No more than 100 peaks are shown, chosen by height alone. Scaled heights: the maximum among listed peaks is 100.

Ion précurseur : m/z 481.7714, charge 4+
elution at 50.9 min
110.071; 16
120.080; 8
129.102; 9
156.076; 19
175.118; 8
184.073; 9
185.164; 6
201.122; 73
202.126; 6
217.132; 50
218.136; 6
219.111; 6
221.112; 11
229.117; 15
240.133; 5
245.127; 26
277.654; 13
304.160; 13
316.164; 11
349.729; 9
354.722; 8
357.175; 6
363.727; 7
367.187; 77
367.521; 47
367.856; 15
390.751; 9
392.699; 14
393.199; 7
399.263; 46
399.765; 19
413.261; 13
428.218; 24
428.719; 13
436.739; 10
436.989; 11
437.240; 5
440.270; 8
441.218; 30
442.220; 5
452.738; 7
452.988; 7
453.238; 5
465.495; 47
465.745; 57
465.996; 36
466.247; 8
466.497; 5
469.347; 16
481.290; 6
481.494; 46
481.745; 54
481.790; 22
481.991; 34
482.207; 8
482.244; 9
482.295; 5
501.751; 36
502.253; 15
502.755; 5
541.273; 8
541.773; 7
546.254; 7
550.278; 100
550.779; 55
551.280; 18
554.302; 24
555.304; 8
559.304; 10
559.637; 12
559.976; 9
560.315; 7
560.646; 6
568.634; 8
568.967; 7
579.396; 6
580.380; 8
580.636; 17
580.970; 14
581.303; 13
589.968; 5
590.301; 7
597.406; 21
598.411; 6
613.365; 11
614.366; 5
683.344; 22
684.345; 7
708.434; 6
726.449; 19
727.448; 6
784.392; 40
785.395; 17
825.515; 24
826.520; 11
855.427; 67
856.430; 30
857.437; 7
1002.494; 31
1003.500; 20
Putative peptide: DLQKKLVPFATELHER
Reliability: 0.99
Monoisotopic mass: 1923.0578 Da
Error: -0.7 ppm
Matched intensity: 63%
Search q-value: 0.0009
Protein's organism: Homo sapiens
Fragment assignments: [(550.278, "y(9)++"), (367.187, "y(9)+++"), (201.122, "a(2)"), (855.427, "y(7)"), (550.779, "y(9)++ M+1"), (217.132, "PF-CO internal"), (367.521, "y(9)+++ M+1"), (784.392, "y(6)"), (501.751, "y(8)++"), (1002.494, "y(8)"), (441.218, "y(3)"), (856.430, "y(7) M+1"), (245.127, "PF internal"), (428.218, "y(7)++"), (554.302, "y(4)"), (825.515, "b(7)"), (683.344, "y(5)"), (1003.500, "y(8) M+1"), (726.449, "b(6)"), (551.280, "y(9)++ M+2"), (785.395, "y(6) M+1"), (110.071, "imm(H)"), (469.347, "KKLV internal"), (367.856, "y(9)+++ M+2"), (502.253, "y(8)++ M+1"), (229.117, "b(2)"), (392.699, "y(6)++"), (304.160, "y(2)"), (277.654, "y(4)++"), (413.261, "b(7)++"), (428.719, "y(7)++ M+1"), (613.365, "b(5)"), (316.164, "PFA internal"), (826.520, "b(7) M+1"), (221.112, "y(3)++"), (541.273, "y(9)-H2O++"), (175.118, "y(1)"), (555.304, "y(4) M+1"), (120.080, "imm(F)"), (354.722, "b(6)-H2O++"), (684.345, "y(5) M+1"), (541.773, "y(9)-H2O++ M+1"), (546.254, "PFATE internal"), (857.437, "y(7) M+2"), (393.199, "y(6)++ M+1"), (363.727, "b(6)++"), (218.136, "PF-CO internal M+1"), (708.434, "b(6)-H2O"), (202.126, "a(2) M+1"), (219.111, "FA internal"), (727.448, "b(6) M+1"), (357.175, "b(3)"), (442.220, "y(3) M+1"), (502.755, "y(8)++ M+2"), (614.366, "b(5) M+1")]

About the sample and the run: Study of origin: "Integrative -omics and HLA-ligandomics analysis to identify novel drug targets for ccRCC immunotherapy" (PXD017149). In terms of species, the sample is from Homo sapiens. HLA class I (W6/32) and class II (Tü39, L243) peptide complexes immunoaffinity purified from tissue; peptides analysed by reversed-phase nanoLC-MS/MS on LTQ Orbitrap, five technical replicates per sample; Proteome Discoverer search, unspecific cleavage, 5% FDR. The sample: material: tumor tissue; clinical group: clear cell renal cell carcinoma; extract: HLA class II peptides (Tü39 and L243 immunoprecipitation). Which protease was used? None; the peptides were measured undigested. The fragmentation method was HCD, and the measurements were made on LTQ Orbitrap.